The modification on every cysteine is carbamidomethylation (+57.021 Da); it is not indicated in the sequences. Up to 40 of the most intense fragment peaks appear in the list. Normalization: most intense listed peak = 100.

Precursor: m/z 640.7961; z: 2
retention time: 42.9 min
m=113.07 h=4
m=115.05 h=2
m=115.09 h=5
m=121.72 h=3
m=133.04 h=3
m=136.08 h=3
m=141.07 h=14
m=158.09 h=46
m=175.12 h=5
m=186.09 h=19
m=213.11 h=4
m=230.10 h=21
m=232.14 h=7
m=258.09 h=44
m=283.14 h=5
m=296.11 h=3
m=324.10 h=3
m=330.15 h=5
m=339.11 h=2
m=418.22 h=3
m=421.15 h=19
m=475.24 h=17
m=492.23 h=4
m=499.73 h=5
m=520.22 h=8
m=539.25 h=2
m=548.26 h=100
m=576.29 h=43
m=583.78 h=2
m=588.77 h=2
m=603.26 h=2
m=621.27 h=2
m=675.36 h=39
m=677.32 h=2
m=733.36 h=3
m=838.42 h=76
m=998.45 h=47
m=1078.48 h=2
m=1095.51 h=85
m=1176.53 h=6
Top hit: NAPCYVTGWGR - 99%
Modified residues: only the fixed ones | Precursor mass error: +0.7 ppm | Share of listed intensity explained: 91% | Bond coverage: 10 of 10 | Species: Danio rerio | Specificity: one end was not made by the enzyme | Order not shown by the fragments: none
Ion assignments: 175.12 y1 | 232.14 y2 | 418.22 y3 | 475.24 y4 | 576.29 y5 | 675.36 y6 | 838.42 y7 | 998.45 y8 | 499.73 y8(2+) | 1095.51 y9 | 548.26 y9(2+) | 583.78 y10(2+) | 186.09 b2 | 283.14 b3 | 1078.48 y9-17 | 539.25 y9-18(2+) | 158.09 a2 | 230.10 internal PC-28 | 258.09 internal PC | 296.11 internal CY-28 | 324.10 internal CY | 421.15 internal PCY | 520.22 internal PCYV | 621.27 internal PCYVT | 133.04 immonium C(cam) | 136.08 immonium Y

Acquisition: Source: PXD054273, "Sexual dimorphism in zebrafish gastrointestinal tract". Species sampled: Danio rerio. Sample details: material: gastrointestinal tract. Digest: trypsin. Mass spectrometer Q Exactive HF, fragmentation HCD.